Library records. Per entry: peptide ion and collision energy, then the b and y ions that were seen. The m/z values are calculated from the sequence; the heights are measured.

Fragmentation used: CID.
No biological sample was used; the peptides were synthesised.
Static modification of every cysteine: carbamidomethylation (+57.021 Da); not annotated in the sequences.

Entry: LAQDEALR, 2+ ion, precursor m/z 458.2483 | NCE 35
366.188 / 100 "y6++";
731.368 / 63 "y6";
603.310 / 54 "y5";
185.128 / 19 "b2";
359.240 / 15 "y3";
288.203 / 14 "y2";
488.283 / 14 "y4";
401.706 / 13 "y7++";
802.405 / 12 "y7";
428.214 / 11 "b4";
175.119 / 10 "y1";
313.187 / 10 "b3";
741.378 / 5 "b7";
557.257 / 4 "b5";
628.294 / 4 "b6";
302.158 / 1 "y5++"

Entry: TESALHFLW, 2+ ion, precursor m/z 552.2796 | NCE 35
899.462 / 100 "b8";
873.462 / 66 "y7";
205.097 / 33 "y1";
231.098 / 24 "b2";
786.378 / 19 "b7";
786.430 / 19 "y6";
318.130 / 13 "b3";
318.181 / 13 "y2";
450.235 / 10 "b8++";
602.309 / 10 "y4";
715.393 / 8 "y5";
639.310 / 7 "b6";
501.756 / 5 "y8++";
502.251 / 5 "b5";
465.250 / 4 "y3";
437.235 / 2 "y7++";
393.693 / 2 "b7++";
393.719 / 2 "y6++";
389.167 / 1 "b4";
1002.504 / 1 "y8";
358.200 / 1 "y5++";
320.158 / 1 "b6++"

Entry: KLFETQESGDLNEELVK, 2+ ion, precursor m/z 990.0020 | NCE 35
1103.558 / 100 "y10";
844.477 / 75 "y7";
1232.600 / 57 "y11";
1135.527 / 55 "b10";
1461.707 / 53 "y13";
1016.526 / 45 "y9";
876.446 / 39 "b7";
731.357 / 28 "y13++";
731.393 / 28 "y6";
1248.611 / 25 "b11";
963.478 / 22 "b8";
1590.749 / 21 "y14";
747.404 / 20 "b6";
1360.659 / 19 "y12";
959.504 / 19 "y8";
1737.818 / 19 "y15";
488.308 / 19 "y4";
1491.696 / 17 "b13";
1733.823 / 17 "b15";
1620.739 / 17 "b14";
1362.654 / 17 "b12";
746.352 / 16 "b13++";
1832.891 / 15 "b16";
518.297 / 13 "b4";
619.345 / 13 "b5";
617.350 / 11 "y5";
359.265 / 11 "y3";
867.415 / 11 "b15++";
869.413 / 9 "y15++";
1850.902 / 7 "y16";
1020.500 / 7 "b9";
389.255 / 6 "b3";
482.243 / 5 "b8++";
681.830 / 4 "b12++";
624.809 / 2 "b11++";
795.878 / 2 "y14++";
568.267 / 2 "b10++";
680.833 / 1 "y12++";
552.283 / 1 "y10++";
480.256 / 1 "y8++"

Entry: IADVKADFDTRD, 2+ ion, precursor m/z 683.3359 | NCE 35
391.194 / 100 "y3";
975.478 / 84 "b9";
839.353 / 77 "y7";
533.762 / 60 "y9++";
967.448 / 37 "y8";
591.275 / 28 "y10++";
653.289 / 27 "y5";
768.316 / 25 "y6";
616.817 / 23 "b11++";
300.155 / 21 "b3";
626.794 / 20 "y11++";
713.383 / 17 "b7";
484.228 / 16 "y8++";
598.356 / 13 "b6";
399.224 / 11 "b4";
1066.516 / 7 "y9";
1181.543 / 5 "y10";
860.451 / 5 "b8";
527.319 / 5 "b5";
506.221 / 5 "y4";
1076.526 / 2 "b10";
290.146 / 1 "y2";
488.243 / 1 "b9++";
357.195 / 1 "b7++";
1252.580 / 1 "y11";
430.729 / 1 "b8++";
420.180 / 1 "y7++"

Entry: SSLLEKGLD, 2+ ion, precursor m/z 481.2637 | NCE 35
674.372 / 100 "y6";
561.288 / 97 "y5";
401.239 / 78 "b4";
828.483 / 67 "b8";
394.232 / 64 "y7++";
787.456 / 55 "y7";
288.155 / 32 "b3";
414.745 / 32 "b8++";
437.748 / 19 "y8++";
432.245 / 17 "y4";
175.071 / 16 "b2";
530.282 / 10 "b5";
715.398 / 8 "b7";
247.129 / 6 "y2";
658.377 / 6 "b6";
304.150 / 5 "y3";
358.203 / 1 "b7++";
874.488 / 1 "y8";
337.690 / 1 "y6++";
281.148 / 1 "y5++"

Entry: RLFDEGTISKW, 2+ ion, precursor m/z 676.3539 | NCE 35
932.484 / 100 "b8";
1019.516 / 86 "b9";
532.288 / 74 "b4";
820.420 / 47 "y7";
1147.611 / 37 "b10";
819.400 / 26 "b7";
533.308 / 16 "y4";
420.224 / 15 "y3";
661.330 / 14 "b5";
333.192 / 11 "y2";
574.309 / 8 "b10++";
691.377 / 8 "y6";
510.261 / 7 "b9++";
718.352 / 5 "b6";
417.261 / 3 "b3";
205.097 / 3 "y1";
634.356 / 3 "y5";
935.447 / 2 "y8";
270.192 / 2 "b2";
410.203 / 2 "b7++";
1195.599 / 1 "y10";
1082.515 / 1 "y9";
598.303 / 1 "y10++";
466.745 / 1 "b8++";
468.227 / 1 "y8++";
541.761 / 1 "y9++";
331.169 / 1 "b5++";
346.192 / 1 "y6++"

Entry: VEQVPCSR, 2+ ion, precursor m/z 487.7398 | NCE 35
519.234 / 100 "y4";
456.245 / 68 "b4";
438.206 / 66 "y7++";
746.361 / 35 "y6";
357.177 / 25 "b3";
618.303 / 22 "y5";
229.118 / 20 "b2";
373.684 / 16 "y6++";
260.121 / 6 "y4++";
175.119 / 5 "y1";
422.182 / 4 "y3";
262.151 / 3 "y2";
800.361 / 3 "b7";
553.298 / 3 "b5";
309.655 / 2 "y5++";
713.329 / 2 "b6";
875.404 / 1 "y7"

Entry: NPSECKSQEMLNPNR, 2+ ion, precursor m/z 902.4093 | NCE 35
1088.515 / 100 "y9";
845.388 / 94 "y14++";
796.861 / 89 "y13++";
386.215 / 55 "y3";
1418.604 / 54 "b12";
744.382 / 53 "y6";
500.258 / 51 "y4";
1304.561 / 43 "b11";
1376.641 / 38 "y11";
873.425 / 32 "y7";
1001.483 / 29 "y8";
1216.610 / 29 "y10";
613.342 / 25 "y5";
753.345 / 21 "y12++";
716.303 / 21 "b6";
1060.436 / 17 "b9";
1505.683 / 16 "y12";
688.824 / 15 "y11++";
1191.477 / 13 "b10";
588.208 / 11 "b5";
803.335 / 9 "b7";
501.245 / 6 "y8++";
931.394 / 5 "b8";
289.162 / 5 "y2";
608.809 / 5 "y10++";
1592.716 / 4 "y13";
1629.700 / 4 "b14";
428.178 / 3 "b4";
299.135 / 2 "b3";
815.353 / 2 "b14++";
758.332 / 1 "b13++";
1515.657 / 1 "b13";
466.201 / 1 "b8++";
596.242 / 1 "b10++";
437.216 / 1 "y7++";
402.171 / 1 "b7++"